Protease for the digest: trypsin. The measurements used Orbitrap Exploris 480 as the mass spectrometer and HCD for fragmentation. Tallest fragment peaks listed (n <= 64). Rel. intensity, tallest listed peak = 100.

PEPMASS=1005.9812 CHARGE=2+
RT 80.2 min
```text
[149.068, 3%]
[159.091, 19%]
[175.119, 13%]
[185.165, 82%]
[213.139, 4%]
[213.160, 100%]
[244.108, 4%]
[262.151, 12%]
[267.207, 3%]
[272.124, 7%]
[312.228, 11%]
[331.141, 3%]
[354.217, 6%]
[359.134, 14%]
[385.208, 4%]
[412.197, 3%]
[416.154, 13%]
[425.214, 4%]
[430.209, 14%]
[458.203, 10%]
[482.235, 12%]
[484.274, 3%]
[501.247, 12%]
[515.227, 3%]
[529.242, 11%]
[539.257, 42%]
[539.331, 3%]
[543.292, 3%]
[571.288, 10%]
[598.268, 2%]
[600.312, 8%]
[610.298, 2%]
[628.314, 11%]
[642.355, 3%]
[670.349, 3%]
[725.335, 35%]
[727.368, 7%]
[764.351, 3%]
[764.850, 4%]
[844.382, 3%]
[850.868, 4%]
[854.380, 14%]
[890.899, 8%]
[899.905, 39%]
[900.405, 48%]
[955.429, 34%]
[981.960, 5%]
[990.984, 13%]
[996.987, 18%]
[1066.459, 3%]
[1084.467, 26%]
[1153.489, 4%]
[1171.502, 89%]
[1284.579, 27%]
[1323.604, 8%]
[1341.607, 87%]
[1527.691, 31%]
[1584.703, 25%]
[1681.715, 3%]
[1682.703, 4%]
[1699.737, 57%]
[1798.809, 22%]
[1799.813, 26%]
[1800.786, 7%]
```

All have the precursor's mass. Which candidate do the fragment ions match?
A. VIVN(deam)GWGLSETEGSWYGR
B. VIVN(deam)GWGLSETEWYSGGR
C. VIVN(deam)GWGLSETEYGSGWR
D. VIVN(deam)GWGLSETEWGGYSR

D
Count the b and y ions that match: 19 for A, 20 for B, 19 for C and 22 for D.

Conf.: 99%
Ions assigned:
159.091 → immonium W
175.119 → y1
185.165 → a2
213.160 → b2
244.108 → internal GW
262.151 → y2
272.124 → internal VN(deam)G
312.228 → b3
359.134 → internal N(deam)GW
385.208 → internal IVN(deam)G
416.154 → internal N(deam)GWG
425.214 → y3
458.203 → internal VN(deam)GW
482.235 → y4
484.274 → b5
539.257 → y5
670.349 → b6
725.335 → y6
764.351 → y13++
764.850 → y13++ isotope
854.380 → y7
890.899 → y16-H2O++
899.905 → y16++
900.405 → y16++ isotope
955.429 → y8
1066.459 → y9-H2O
1084.467 → y9
1153.489 → y10-H2O
1171.502 → y10
1284.579 → y11
1323.604 → y12-H2O
1341.607 → y12
1527.691 → y13
1584.703 → y14
1681.715 → y15-H2O
1682.703 → y15-NH3
1699.737 → y15
1798.809 → y16
1799.813 → y16 isotope